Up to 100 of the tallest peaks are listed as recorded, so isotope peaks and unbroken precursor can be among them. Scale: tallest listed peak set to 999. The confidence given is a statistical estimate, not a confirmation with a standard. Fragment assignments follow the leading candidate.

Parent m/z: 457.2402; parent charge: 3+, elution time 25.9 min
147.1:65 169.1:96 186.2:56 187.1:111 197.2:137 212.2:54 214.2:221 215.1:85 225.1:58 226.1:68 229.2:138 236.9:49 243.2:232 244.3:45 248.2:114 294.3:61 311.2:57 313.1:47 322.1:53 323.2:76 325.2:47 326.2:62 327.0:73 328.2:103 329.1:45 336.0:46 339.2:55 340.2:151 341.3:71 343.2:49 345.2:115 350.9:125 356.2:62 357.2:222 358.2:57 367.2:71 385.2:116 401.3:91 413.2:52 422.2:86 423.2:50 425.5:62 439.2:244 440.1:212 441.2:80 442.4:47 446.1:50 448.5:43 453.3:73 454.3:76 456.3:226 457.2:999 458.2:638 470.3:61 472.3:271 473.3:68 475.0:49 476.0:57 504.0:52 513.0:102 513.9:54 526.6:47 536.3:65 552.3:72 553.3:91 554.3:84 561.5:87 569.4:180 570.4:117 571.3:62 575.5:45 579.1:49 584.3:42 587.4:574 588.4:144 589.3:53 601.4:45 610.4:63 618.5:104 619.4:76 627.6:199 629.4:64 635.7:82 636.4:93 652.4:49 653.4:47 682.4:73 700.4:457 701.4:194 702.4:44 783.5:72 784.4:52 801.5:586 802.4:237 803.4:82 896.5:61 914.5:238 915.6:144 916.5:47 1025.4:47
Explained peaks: 147.1 [y1 +K], 248.2 [y2 +T], 385.2 [y3 +H], 472.3 [y4 +S], 587.4 [y5 +D], 700.4 [y6 +L], 350.9 [y6 2+], 801.5 [y7 +T], 401.3 [y7 2+], 914.5 [y8 +L], 579.1 [y10 2+ +NQ], 214.2 [b2 +VN], 328.2 [b3 +N], 569.4 [b5 +QL], 336.0 [b6 2+ +T], 783.5 [b7 +L], 367.2 [y3-H2O], 454.3 [y4-H2O], 197.2 [b2-NH3], 552.3 [b5-NH3], 652.4 [b6-H2O], 186.2 [a2], 473.3 [y4 isotope], 588.4 [y5 isotope], 701.4 [y6 isotope], 802.4 [y7 isotope], 915.6 [y8 isotope]
First choice: VNNQLTLDSHTK
Est. probability: 0.99
Elemental formula: C57H96N18O21
Calculated monoisotopic mass: 1368.6997 Da
Precursor mass error: -0.7 ppm
Order not shown by the fragments: V1-N2

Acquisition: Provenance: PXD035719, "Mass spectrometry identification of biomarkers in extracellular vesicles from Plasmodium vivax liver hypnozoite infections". The sample: material: plasma extracellular vesicles. Digestion of the proteins employed trypsin. Acquired on Orbitrap Fusion Lumos with HCD. The fragment scans are low resolution (about ±0.5 m/z).